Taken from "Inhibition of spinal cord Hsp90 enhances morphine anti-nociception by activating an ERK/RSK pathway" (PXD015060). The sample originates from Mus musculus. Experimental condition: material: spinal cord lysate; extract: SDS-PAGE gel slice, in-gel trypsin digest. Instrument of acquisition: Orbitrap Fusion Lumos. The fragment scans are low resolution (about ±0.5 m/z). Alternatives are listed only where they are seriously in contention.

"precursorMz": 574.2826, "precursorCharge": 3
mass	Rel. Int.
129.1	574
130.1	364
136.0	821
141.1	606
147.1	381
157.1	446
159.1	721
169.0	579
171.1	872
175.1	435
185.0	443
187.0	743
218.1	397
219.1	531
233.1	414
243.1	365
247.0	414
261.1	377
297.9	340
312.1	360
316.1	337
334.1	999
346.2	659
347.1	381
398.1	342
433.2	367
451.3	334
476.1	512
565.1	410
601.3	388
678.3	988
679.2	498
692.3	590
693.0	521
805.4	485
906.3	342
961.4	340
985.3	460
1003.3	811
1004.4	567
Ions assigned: 147.1: y(1), 159.1: a(2), 187.0: b(2), 218.1: y(2), 476.1: y(4), 601.3: y(11)++, 692.3: y(6), 805.4: y(7), 906.3: y(8), 1003.3: y(9), 1004.4: y(9) 13C
Rank 1: GESVM[+15.9949]VVPTLSEEEAK, 0.99
Calculated mass: 1719.8237 Da | Error: +1.3 ppm | Matched intensity: 29% | Bonds covered: 9 of 15 | Taxon: Mus musculus | Neutral mass: 1719.826 Da | Residues the ladder does not order: G1-E2, S3-M5, S11-E12